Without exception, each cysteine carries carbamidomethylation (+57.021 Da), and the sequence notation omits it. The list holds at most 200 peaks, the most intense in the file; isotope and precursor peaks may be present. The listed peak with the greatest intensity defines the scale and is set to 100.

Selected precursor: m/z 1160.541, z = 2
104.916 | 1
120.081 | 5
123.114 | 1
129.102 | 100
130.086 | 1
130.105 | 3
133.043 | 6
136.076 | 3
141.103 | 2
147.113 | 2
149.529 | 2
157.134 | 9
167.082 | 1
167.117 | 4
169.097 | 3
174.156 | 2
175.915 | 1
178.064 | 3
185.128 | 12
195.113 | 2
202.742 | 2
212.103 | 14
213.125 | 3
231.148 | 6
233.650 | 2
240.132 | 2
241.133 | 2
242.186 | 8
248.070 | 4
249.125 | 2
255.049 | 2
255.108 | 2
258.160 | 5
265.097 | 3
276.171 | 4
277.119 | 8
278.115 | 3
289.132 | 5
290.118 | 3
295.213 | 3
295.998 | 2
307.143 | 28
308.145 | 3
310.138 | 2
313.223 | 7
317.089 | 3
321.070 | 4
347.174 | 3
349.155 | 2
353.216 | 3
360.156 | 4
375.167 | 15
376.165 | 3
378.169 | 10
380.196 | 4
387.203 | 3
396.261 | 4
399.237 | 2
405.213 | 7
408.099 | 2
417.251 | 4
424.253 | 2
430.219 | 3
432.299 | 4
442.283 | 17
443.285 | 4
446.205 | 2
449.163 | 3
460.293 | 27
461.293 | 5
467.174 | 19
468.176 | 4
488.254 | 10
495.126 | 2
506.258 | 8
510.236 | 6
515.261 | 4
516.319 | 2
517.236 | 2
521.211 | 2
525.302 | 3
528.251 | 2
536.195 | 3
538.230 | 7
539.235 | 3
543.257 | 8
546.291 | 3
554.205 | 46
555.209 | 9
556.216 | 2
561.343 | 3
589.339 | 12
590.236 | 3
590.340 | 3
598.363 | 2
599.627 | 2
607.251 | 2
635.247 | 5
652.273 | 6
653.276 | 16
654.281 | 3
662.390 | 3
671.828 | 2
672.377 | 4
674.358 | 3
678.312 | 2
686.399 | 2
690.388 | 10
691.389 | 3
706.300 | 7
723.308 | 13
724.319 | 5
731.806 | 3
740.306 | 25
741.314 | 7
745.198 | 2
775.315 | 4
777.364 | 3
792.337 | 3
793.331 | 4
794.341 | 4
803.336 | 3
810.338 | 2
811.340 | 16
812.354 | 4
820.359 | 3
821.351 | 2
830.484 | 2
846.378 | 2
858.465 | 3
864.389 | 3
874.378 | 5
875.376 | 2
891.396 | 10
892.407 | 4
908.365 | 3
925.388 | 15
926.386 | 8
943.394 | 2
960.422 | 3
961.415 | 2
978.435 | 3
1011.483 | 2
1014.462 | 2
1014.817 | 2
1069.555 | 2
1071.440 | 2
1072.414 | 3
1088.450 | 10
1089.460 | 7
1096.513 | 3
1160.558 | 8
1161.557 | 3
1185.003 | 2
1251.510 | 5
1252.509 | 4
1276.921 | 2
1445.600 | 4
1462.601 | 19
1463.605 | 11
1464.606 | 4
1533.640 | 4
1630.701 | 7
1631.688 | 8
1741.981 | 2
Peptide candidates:
* ALKFETPAPNYYNASVSCCK (0.99)
Modifications: only the fixed ones | Intensity explained: 73%
Matched peaks:
* 129.102 = y1-H2O
* 554.205 = y4
* 307.143 = y2
* 460.293 = b4
* 740.306 = y6
* 467.174 = y3
* 1462.601 = y12
* 442.283 = b4-H2O
* 811.340 = y7
* 653.276 = y5
* 925.388 = y8
* 375.167 = internal PNY
* 212.103 = internal PN
* 723.308 = internal PNYYNA
* 185.128 = b2
* 589.339 = b5
* 1463.605 = y12 isotope
* 690.388 = b6
* 378.169 = internal FET
* 1088.450 = y9
* 157.134 = a2
* 555.209 = y4 isotope
* 506.258 = internal KFET
* 277.119 = internal FE
* 543.257 = internal PAPNY
* 242.186 = internal LK
* 926.386 = y8 isotope
* 313.223 = b3
* 741.314 = y6 isotope
* 1089.460 = y9 isotope
* 1630.701 = y14
* 405.213 = internal KFE
* 538.230 = internal PNYY
* 652.273 = internal PNYYN
* 133.043 = imm. C(cam)
* 120.081 = imm. F
* 289.132 = y2-H2O
* 461.293 = b4 isotope
* 1251.510 = y10
* 1533.640 = y13
* 321.070 = internal CC
* 672.377 = b6-H2O
* 1252.509 = y10 isotope
* 167.117 = b2-H2O
* 1445.600 = y12-NH3
* 248.070 = internal SC
* 276.171 = internal KF
* 1464.606 = y12 2nd isotope
* 793.331 = y7-H2O
* 360.156 = internal FET-H2O
* 432.299 = a4
* 794.341 = y7-H2O isotope
* 443.285 = b4-H2O isotope
* 468.176 = y3 isotope
* 136.076 = imm. Y
* 278.115 = internal NY
* 908.365 = y8-NH3
* 130.105 = y1-H2O isotope
* 858.465 = b8
* 539.235 = internal PNYY isotope
* 169.097 = internal PA
* 590.340 = b5 isotope
* 290.118 = y2-NH3
* 654.281 = y5 isotope
* 536.195 = y4-H2O
* 691.389 = b6 isotope
* 662.390 = a6
* 387.203 = internal KFE-H2O
* 308.145 = y2 isotope
* 561.343 = a5
* 731.806 = y12²⁺
* 295.213 = b3-H2O
* 449.163 = y3-H2O
* 408.099 = internal SCC
* 249.125 = internal FE-CO
* 147.113 = y1
* 1069.555 = b10
* 556.216 = y4 2nd isotope
* 446.205 = internal APNY
* 141.103 = internal PA-CO
* 130.086 = y1-NH3

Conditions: Method used for fragmentation: HCD. Sample: chemically synthesised peptides.